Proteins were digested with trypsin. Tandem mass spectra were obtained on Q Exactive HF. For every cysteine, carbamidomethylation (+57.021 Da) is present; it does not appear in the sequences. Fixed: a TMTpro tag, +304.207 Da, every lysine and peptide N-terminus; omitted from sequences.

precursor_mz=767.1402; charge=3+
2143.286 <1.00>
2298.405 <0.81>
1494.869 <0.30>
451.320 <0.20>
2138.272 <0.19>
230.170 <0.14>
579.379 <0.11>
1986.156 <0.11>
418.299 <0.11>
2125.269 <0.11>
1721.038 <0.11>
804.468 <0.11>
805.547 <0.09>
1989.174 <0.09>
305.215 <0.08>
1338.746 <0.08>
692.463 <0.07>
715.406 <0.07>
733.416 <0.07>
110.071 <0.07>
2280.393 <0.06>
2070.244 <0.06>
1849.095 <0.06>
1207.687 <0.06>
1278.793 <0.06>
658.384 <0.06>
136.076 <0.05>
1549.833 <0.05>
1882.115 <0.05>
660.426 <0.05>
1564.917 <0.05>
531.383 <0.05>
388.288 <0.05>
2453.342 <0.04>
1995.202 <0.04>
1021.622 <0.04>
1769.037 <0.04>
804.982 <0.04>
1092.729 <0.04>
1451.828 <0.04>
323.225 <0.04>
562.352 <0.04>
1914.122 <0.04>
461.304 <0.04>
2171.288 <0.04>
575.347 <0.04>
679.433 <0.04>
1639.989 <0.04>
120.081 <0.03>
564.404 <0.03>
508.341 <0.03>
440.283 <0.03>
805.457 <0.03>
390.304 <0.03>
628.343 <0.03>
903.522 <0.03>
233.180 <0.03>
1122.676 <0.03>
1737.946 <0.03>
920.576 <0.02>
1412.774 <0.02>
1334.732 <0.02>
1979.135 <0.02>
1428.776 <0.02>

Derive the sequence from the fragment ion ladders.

Charge 3+ and m/z 767.1402 put the neutral mass of the precursor at 2298.399 Da.

y ladder as read from the C-terminus, with water plus a proton (19.018) as the base:
y1 451.320: +432.302 = K(+304.21)
y2 579.379: +128.059 = Q
y3 692.463: +113.084 = L/I
y4 805.547: +113.084 = L/I
y5 920.576: +115.029 = D
y6 1021.622: +101.046 = T
y(n) 1207.687: +186.065 = a gap (could be W, or A + D, or E + G, in either order)
y(n) 1639.989: +432.302 = K(+304.21)
y(n) 1769.037: +129.048 = E
y(n) 1882.115: +113.078 = L/I
Last y ion to whole peptide (MH+): 417.29 = L/I with the terminal +304.21

Series: b; read from: N-terminus; start: a proton (1.007):
b1 418.299: +417.292 = L/I with the terminal +304.21
b2 531.383: +113.084 = L/I
b3 660.426: +129.043 = E
b4 1092.729: +432.303 = K(+304.21)
b(n) 1278.793: +186.064 = a gap (could be W, or A + D, or E + G, in either order)
b(n) 1494.869: +216.076 = a gap (could be D + T, or E + S, in either order)
b(n) 1721.038: +226.169 = perhaps L/I + L/I
b(n) 1849.095: +128.057 = Q
Difference between MH+ less water and the last b ion: 432.30 = K(+304.21)

Together the steps give LLEK[186.064 Da]TDLLQK, with each open stretch written as its mass. Mass does not tell L from I, so L stands for either.

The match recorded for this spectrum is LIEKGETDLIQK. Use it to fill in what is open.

GE weighs 186.064, for the gap of 186.064.
The peptide's calculated mass is 2298.398 Da.

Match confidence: almost certain, 99%
Annotated peaks:
305.215: whole tag
390.304: a1
418.299: b1
451.320: y1
531.383: b2
562.352: y2-17
579.379: y2
660.426: b3
692.463: y3
805.547: y4
920.576: y5
1021.622: y6
1092.729: b4
1207.687: y8
1278.793: b6
1494.869: b8
1639.989: y9
1721.038: b10
1769.037: y10
1849.095: b11
1882.115: y11